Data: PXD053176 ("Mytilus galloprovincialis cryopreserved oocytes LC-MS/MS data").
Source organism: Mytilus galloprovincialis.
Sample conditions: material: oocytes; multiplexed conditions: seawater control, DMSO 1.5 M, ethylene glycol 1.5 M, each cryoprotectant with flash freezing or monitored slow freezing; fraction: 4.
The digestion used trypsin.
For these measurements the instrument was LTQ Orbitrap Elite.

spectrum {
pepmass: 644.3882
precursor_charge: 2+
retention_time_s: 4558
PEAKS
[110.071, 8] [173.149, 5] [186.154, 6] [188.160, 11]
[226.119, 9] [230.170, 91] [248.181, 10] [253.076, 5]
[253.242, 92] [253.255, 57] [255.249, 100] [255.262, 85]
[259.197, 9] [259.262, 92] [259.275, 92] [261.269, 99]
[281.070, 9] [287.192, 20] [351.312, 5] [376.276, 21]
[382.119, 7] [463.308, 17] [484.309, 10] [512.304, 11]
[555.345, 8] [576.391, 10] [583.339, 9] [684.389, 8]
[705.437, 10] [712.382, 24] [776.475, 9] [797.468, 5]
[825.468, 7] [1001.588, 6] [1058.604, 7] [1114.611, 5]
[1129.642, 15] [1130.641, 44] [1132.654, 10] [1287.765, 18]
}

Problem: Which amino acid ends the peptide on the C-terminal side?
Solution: Lysine (K)

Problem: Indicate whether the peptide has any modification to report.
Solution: Yes. Modification(s): a TMT 6/10/11-plex tag on the N-terminus and a TMT 6/10/11-plex tag on K8.

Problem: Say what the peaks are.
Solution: intact tag = 230.170, b5 = 712.382, y1 = 376.276, b1 = 287.192, p = 1287.765, y2 = 463.308, b3 = 512.304, y3 = 576.391, y4 = 705.437, a3 = 484.309, a1 = 259.197, y5 = 776.475, b4 = 583.339, a5 = 684.389, a4 = 555.345, b6 = 825.468, y7 = 1001.588, a6 = 797.468

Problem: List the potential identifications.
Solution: [TMT6plex]-GPQAELSK[TMT6plex] (secure)

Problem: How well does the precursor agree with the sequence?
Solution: The calculated m/z comes out at 644.3873, for an error of +1.4 ppm.

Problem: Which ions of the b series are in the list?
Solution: b1, b3, b4, b5 and b6.

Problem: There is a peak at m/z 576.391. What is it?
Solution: The annotation at m/z 576.391 is y3, which stands for the last 3 residues (LSK), charge 1+.